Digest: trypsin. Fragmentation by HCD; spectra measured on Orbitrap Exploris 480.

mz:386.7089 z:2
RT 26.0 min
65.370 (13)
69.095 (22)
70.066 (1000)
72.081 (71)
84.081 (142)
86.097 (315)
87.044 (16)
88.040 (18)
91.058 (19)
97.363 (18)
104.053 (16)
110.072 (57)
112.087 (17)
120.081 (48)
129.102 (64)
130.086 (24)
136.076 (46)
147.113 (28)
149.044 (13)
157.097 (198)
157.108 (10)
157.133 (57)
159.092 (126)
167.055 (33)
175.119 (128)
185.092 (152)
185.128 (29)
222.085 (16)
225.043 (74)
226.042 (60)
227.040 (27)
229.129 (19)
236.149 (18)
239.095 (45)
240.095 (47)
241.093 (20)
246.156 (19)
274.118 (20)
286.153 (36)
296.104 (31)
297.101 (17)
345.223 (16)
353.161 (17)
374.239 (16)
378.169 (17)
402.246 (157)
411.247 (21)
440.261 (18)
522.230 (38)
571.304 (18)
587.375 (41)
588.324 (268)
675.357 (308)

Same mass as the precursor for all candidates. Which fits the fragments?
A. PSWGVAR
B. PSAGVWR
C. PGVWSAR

Answer A: PSWGVAR. Totals of matched b and y ions: 7 for A, 4 for B and 3 for C.

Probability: 99%
Labelled peaks:
* 70.066 = imm P
* 72.081 = imm V
* 112.087 = imm R-NH3
* 157.097 = a2
* 157.108 = y1-H2O
* 159.092 = imm W
* 175.119 = y1
* 185.092 = b2
* 229.129 = y2-NH3
* 246.156 = y2
* 274.118 = int. SW
* 286.153 = y5-NH3²⁺
* 345.223 = y3
* 353.161 = b3-H2O
* 402.246 = y4
* 571.304 = y5-NH3
* 588.324 = y5
* 675.357 = y6